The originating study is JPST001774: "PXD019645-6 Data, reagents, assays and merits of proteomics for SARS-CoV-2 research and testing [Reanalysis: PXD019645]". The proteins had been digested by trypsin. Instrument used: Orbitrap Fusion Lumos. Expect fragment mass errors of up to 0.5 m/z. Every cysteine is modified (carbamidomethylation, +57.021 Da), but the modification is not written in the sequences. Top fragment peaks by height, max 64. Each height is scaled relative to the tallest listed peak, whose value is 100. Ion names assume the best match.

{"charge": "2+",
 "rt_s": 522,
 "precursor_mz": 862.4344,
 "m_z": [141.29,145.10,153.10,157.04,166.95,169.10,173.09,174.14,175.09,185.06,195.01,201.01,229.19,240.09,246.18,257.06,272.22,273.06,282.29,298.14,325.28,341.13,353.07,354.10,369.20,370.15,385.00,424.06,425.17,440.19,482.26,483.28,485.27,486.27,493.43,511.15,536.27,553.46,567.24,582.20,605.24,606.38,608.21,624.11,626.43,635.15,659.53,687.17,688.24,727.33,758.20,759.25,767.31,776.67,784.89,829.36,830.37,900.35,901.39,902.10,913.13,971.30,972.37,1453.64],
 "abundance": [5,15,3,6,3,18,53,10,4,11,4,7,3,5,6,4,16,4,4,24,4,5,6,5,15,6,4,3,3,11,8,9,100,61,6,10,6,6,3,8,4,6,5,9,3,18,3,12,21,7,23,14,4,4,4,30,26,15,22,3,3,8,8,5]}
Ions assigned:
246.18	y2 +AR
485.27	y5 +PAA
687.17	y7 +SD
758.20	y8 +A
829.36	y9 +A
900.35	y10 +A
971.30	y11 +A
635.15	y14(2+) +PAE
173.09	b2 +TA
272.22	b3 +V
369.20	b4 +P
553.46	b6 +SP
624.11	b7 +A
157.04	y1-H2O
229.19	y2-NH3
582.20	y6-H2O
536.27	b6-NH3
606.38	b7-H2O
145.10	a2
341.13	a4
759.25	y8+i
Putative peptide: TAVPSPAEAAAASDPAAAR
Certainty: almost certain
Modifications: none
Elemental formula: C72H118N22O27
Stretches of unproven order: T1-A2, S13-D14, P15-A17, A18-R19